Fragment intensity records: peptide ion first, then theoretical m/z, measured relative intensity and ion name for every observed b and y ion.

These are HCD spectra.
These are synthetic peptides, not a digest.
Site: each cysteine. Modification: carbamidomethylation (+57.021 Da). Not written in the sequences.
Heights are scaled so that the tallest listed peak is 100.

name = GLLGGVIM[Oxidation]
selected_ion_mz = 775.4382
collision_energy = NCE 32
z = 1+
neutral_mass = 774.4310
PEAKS
	166.053, 41.0 [y1]
	171.113, 7.0 [b2]
	279.137, 100.0 [y2]
	284.197, 9.0 [b3]
	341.218, 5.0 [b4]
	378.206, 9.0 [y3]
	398.240, 21.0 [b5]
	435.227, 6.0 [y4]
	492.249, 11.0 [y5]
	497.308, 47.0 [b6]
	605.333, 10.0 [y6]
	610.392, 7.0 [b7]

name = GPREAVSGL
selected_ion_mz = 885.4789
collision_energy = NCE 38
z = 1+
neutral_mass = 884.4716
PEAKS
	132.102, 8.3 [y1]
	155.081, 37.5 [b2]
	311.183, 100.0 [b3]
	440.225, 41.7 [b4]
	511.262, 33.3 [b5]
	610.331, 16.7 [b6]
	697.363, 8.3 [b7]
	731.405, 20.8 [y7]
	754.384, 29.2 [b8]
	828.457, 12.5 [y8]

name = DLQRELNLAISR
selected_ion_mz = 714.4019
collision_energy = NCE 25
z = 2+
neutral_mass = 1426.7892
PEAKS
	175.119, 10.0 [y1]
	229.118, 2.0 [b2]
	262.151, 5.0 [y2]
	375.235, 2.0 [y3]
	446.272, 3.0 [y4]
	513.278, 3.0 [b4]
	559.356, 2.0 [y5]
	600.346, 3.0 [y10^2+]
	642.321, 1.0 [b5]
	656.888, 100.0 [y11^2+]
	673.399, 2.0 [y6]
	786.483, 3.0 [y7]
	869.448, 2.0 [b7]
	915.526, 3.0 [y8]
	1053.569, 2.0 [b9]
	1166.653, 3.0 [b10]

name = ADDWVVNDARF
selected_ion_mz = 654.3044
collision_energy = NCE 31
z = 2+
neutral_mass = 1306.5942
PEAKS
	187.071, 7.0 [b2]
	302.098, 25.0 [b3]
	322.187, 3.0 [y2]
	393.224, 33.0 [y3]
	488.178, 16.0 [b4]
	508.251, 6.0 [y4]
	587.246, 10.0 [b5]
	622.294, 34.0 [y5]
	721.363, 100.0 [y6]
	820.431, 59.0 [y7]
	1006.510, 11.0 [y8]
	1121.537, 6.0 [y9]

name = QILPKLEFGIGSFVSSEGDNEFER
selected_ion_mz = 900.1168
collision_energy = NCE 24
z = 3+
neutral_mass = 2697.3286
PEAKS
	175.119, 10.0 [y1]
	242.150, 25.0 [b2]
	304.162, 5.0 [y2]
	355.234, 20.0 [b3]
	451.230, 5.0 [y3]
	580.273, 5.0 [y4]
	634.773, 10.0 [y11^2+]
	642.372, 12.5 [b12^2+]
	694.315, 12.5 [y5]
	715.906, 10.0 [b13^2+]
	765.440, 15.0 [b14^2+]
	780.334, 5.0 [y14^2+]
	809.342, 10.0 [y6]
	866.364, 55.0 [y7]
	995.406, 27.5 [y8]
	1082.438, 42.5 [y9]
	1139.682, 5.0 [b10]
	1169.471, 100.0 [y10]
	1172.558, 15.0 [y21^2+]
	1229.100, 32.5 [y22^2+]
	1268.539, 27.5 [y11]
	1283.736, 5.0 [b12]
	1415.607, 10.0 [y12]
	1430.804, 7.5 [b13]
	1559.661, 7.5 [y14]

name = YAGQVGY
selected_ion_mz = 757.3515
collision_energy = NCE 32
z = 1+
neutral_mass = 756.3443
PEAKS
	182.081, 13.0 [y1]
	235.108, 100.0 [b2]
	239.103, 17.0 [y2]
	292.129, 25.0 [b3]
	338.171, 17.0 [y3]
	420.188, 81.0 [b4]
	519.256, 22.0 [b5]
	576.278, 3.0 [b6]

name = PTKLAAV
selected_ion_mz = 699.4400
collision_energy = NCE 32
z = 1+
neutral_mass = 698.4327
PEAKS
	189.123, 3.0 [y2]
	199.108, 28.0 [b2]
	260.160, 1.0 [y3]
	327.203, 100.0 [b3]
	373.245, 2.0 [y4]
	440.287, 94.0 [b4]
	501.340, 26.0 [y5]
	511.324, 79.0 [b5]
	582.361, 72.0 [b6]
	602.387, 7.0 [y6]

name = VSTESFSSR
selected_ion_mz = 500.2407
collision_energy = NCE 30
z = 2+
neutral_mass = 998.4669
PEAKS
	175.119, 6.0 [y1]
	187.108, 29.0 [b2]
	262.151, 7.0 [y2]
	349.183, 20.0 [y3]
	407.190, 6.0 [y7^2+]
	417.198, 1.0 [b4]
	496.251, 29.0 [y4]
	583.283, 100.0 [y5]
	712.326, 54.0 [y6]
	813.374, 96.0 [y7]
	900.406, 87.0 [y8]

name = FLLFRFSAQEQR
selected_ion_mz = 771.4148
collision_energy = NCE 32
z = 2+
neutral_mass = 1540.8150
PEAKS
	175.119, 49.0 [y1]
	261.160, 66.0 [b2]
	303.178, 100.0 [y2]
	374.244, 18.0 [b3]
	432.220, 3.0 [y3]
	511.262, 4.0 [y8^2+]
	560.279, 8.0 [y4]
	584.797, 8.0 [y9^2+]
	631.316, 9.0 [y5]
	641.339, 7.0 [y10^2+]
	677.413, 16.0 [b5]
	697.881, 4.0 [y11^2+]
	718.348, 22.0 [y6]
	824.482, 3.0 [b6]
	865.416, 43.0 [y7]
	911.514, 7.0 [b7]
	982.551, 12.0 [b8]
	1110.609, 18.0 [b9]
	1239.652, 65.0 [b10]
	1367.711, 17.0 [b11]

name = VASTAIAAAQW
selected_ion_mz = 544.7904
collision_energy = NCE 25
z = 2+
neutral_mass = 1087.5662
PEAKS
	171.113, 17.0 [b2]
	205.097, 100.0 [y1]
	333.156, 21.0 [y2]
	404.193, 5.0 [y3]
	430.230, 16.0 [b5]
	475.230, 6.0 [y4]
	543.314, 15.0 [b6]
	546.267, 26.0 [y5]
	614.351, 10.0 [b7]
	659.351, 7.0 [y6]
	685.388, 16.0 [b8]
	756.425, 9.0 [b9]
	884.484, 26.0 [b10]
	918.468, 9.0 [y9]